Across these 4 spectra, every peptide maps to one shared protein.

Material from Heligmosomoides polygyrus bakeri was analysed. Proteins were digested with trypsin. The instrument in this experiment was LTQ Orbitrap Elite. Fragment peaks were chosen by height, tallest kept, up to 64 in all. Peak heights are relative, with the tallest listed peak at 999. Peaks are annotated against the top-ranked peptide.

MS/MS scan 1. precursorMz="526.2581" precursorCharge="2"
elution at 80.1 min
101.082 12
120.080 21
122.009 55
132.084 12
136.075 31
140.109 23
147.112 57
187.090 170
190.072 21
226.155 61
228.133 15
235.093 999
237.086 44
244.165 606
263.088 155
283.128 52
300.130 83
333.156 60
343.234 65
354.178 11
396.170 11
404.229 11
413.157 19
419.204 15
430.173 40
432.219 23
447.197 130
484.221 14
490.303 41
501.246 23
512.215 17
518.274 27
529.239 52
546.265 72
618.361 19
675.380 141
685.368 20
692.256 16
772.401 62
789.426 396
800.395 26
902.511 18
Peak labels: y1 +K 147.112, y2 +P 244.165, y3 +V 343.234, y4 +F 490.303, y5 +Q 618.361, y6 +G 675.380, y7 +N 789.426, y8 +L 902.511, b2 +C(+45.99)L 263.088, y2-H2O 226.155, y7-NH3 772.401, b6-NH3 692.256, a1 122.009, a2 235.093, int. LN 228.133, int. NGQ 300.130, int. GQF 333.156, int. NGQF 447.197, imm F 120.080
Ranking: {"C(+45.99)LNGQFVPK": "99%"}

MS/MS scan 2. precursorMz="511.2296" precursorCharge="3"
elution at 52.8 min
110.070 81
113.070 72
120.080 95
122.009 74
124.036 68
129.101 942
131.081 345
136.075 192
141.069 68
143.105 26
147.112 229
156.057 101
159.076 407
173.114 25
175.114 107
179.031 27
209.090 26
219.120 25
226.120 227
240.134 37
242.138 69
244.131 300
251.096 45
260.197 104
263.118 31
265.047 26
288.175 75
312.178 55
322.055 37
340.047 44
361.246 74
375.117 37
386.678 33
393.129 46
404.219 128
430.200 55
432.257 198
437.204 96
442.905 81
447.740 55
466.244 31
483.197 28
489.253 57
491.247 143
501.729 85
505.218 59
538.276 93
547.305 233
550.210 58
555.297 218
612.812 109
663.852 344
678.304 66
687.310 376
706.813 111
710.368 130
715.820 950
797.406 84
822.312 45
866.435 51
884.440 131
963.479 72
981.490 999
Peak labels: y1 +K 147.112, y2 +L 260.197, y3 +T 361.246, y5 +DA 547.305, y6 +Y 710.368, y7 +S 797.406, y8 +S 884.440, y9 +P 981.490, y9^2 491.247, y10^2 +K 555.297, y11^2 +D 612.812, y12^2 +C(+45.99) 687.310, y13^2 +G 715.820, b2 +TG 159.076, b8 822.312, y1-H2O 129.101, y8-H2O 866.435, y9-H2O 963.479, y12-H2O^2 678.304, y13-H2O^2 706.813, a2 131.081, int. DK 244.131, int. GC(+45.99)D 322.055, int. C(+45.99)DK 393.129, imm Y 136.075
Ranking: {"TGC(+45.99)DKPSSYDATLK": "99%"}

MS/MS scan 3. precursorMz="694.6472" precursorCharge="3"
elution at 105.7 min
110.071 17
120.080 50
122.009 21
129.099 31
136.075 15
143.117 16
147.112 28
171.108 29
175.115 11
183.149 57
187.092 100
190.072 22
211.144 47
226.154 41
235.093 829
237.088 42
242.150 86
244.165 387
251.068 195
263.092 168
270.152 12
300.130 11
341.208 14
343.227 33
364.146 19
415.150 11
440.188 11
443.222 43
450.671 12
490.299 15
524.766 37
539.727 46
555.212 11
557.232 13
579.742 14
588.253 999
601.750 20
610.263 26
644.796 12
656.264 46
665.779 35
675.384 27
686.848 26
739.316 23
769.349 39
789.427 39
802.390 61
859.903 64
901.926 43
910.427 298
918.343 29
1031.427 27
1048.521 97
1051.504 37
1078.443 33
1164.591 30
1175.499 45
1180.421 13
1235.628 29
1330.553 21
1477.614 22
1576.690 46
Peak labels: y1 +K 147.112, y2 +P 244.165, y4 +FV 490.299, y6 +GQ 675.384, y7 +N 789.427, y9 +C(+45.99)L 1051.504, y10 +L 1164.591, y11 +A 1235.628, y12^2 +H 686.848, y15^2 +GSS 802.390, y16^2 +D 859.903, y17^2 +T 910.427, b2 +C(+45.99)I 263.092, b9 918.343, b10 +L 1031.427, b11 +C(+45.99) 1180.421, y2-H2O 226.154, b8-H2O^2 415.150, b9-H2O^2 450.671, a1 122.009, a2 235.093, int. NGQ 300.130, imm H 110.071, imm F 120.080
Ranking: {"C(+45.99)ITDGSSHALC(+45.99)LNGQFVPK": "99%"}

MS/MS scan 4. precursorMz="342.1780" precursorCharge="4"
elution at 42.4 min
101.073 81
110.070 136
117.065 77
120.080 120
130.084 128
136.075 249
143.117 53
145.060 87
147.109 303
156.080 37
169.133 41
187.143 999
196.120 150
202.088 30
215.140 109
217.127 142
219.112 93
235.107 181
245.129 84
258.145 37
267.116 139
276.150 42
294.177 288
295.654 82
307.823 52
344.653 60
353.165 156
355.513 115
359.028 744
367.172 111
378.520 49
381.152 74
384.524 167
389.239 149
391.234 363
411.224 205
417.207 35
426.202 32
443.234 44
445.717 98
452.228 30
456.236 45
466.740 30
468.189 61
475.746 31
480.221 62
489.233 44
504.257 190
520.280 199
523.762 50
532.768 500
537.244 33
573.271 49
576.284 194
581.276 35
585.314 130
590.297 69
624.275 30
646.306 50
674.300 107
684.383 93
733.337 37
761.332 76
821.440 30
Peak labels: y2 +FK 294.177, y3 +P 391.234, y3^2 196.120, y5 +GH 585.314, y6 +V 684.383, y7 +H 821.440, y7^2 411.224, y8^2 +E 475.746, y9^2 +G 504.257, y10^2 +G 532.768, y10^3 355.513, y11^2 +S 576.284, y11^3 384.524, b2 +TL 215.140, y1-NH3 130.084, y8-H2O^2 466.740, y10-H2O^2 523.762, a2 187.143, int. SG-CO 117.065, int. SG 145.060, int. PF 245.129, int. LSG 258.145, int. GGEH 381.152, imm H 110.070, imm F 120.080
Ranking: {"TLSGGEHVGHPFK": "99%"}

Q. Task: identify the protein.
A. Sushi domain-containing protein (HPBE_LOCUS13571, A0A183FY74).

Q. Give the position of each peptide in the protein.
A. TGCDKPSSYDATLK (17-30), CITDGSSHALCLNGQFVPK (55-73), CLNGQFVPK (65-73), TLSGGEHVGHPFK (121-133).

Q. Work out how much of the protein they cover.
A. 46 out of 150 residues (31%).